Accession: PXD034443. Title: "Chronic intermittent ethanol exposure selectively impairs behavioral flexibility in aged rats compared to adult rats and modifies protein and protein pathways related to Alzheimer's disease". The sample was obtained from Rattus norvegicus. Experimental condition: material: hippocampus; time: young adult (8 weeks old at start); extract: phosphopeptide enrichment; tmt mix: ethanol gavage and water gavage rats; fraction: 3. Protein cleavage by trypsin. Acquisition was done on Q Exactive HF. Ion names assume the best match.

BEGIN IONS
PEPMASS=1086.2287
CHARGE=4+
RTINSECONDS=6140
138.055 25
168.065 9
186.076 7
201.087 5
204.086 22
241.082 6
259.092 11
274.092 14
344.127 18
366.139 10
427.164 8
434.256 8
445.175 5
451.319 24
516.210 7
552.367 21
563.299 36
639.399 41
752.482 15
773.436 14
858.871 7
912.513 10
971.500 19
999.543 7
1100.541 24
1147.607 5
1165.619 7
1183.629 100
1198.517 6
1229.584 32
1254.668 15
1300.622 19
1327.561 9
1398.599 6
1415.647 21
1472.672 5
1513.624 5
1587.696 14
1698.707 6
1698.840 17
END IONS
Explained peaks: 201.087 int(EA), 241.082 int(EE-H2O), 259.092 int(EE), 344.127 int(PMD), 434.256 b1, 445.175 int(PMDT), 451.319 y1, 516.210 int(PMDTA), 552.367 y2, 563.299 b2, 639.399 y3, 752.482 y4, 773.436 b4, 912.513 y5, 971.500 b6-H3PO4, 999.543 y6, 1100.541 b7-H3PO4, 1165.619 y8-H2O, 1183.629 y8, 1198.517 b7, 1229.584 b8-H3PO4, 1254.668 y9, 1300.622 b9-H3PO4, 1327.561 b8, 1398.599 b9, 1415.647 b10-H3PO4, 1513.624 b10, 1587.696 b12-H3PO4, 1698.840 y13
Candidate peptides:
* [TMTpro]-EEPLS[Phospho]EEEADGDELEAEEEEPMDTAPSSC[Carbamidomethyl]LSTK[TMTpro] (high)
Modified residues: a TMTpro tag on the N-terminus, phosphorylation on S5, carbamidomethylation on C29 and a TMTpro tag on K33
Theoretical neutral mass: 4340.8734 Da
Error: +2.8 ppm
Bond coverage: 16 of 32
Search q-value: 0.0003
Taxon: Rattus norvegicus
Order not fixed by the main ion series: P3-L4, S5-E7, G11-E20, P21-T24, P26-S27